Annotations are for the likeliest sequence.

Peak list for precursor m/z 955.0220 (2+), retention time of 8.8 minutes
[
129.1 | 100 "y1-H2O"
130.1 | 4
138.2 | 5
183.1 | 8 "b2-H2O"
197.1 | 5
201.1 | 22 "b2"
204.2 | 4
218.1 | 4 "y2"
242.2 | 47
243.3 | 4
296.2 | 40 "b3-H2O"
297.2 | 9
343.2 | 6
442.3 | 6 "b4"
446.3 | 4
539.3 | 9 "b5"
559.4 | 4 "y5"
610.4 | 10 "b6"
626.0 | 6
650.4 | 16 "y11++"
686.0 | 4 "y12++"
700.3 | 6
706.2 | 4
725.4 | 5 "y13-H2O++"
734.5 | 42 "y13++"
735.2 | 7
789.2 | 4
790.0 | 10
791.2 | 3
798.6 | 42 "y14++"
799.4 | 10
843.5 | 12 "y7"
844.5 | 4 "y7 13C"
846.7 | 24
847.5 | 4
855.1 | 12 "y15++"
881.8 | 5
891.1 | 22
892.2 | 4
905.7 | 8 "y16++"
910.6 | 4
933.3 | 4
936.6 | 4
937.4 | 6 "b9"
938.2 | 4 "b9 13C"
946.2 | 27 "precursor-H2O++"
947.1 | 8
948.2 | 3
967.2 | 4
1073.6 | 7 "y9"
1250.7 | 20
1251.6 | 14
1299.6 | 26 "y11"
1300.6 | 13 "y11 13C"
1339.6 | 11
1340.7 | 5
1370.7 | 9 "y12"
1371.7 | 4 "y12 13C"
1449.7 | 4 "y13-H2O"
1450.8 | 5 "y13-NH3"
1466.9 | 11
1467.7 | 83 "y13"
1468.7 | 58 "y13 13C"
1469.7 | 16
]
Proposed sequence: VTIKPAPETEKRPQ[+0.9840]DAK [0.95]
Formula: C83H141N23O28
Bond coverage: 11 of 16
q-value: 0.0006
Observed mass: 1908.029 Da

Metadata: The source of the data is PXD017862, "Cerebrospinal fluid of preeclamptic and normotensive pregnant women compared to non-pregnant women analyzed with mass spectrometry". The sample analysed here came from Homo sapiens. Experimental condition: material: cerebrospinal fluid; clinical group: non-pregnant. Protein digestion was performed with trypsin. MS2 spectra: HCD, acquired on Orbitrap Fusion Lumos. Fragments were measured at unit resolution, so match them within 0.5 m/z.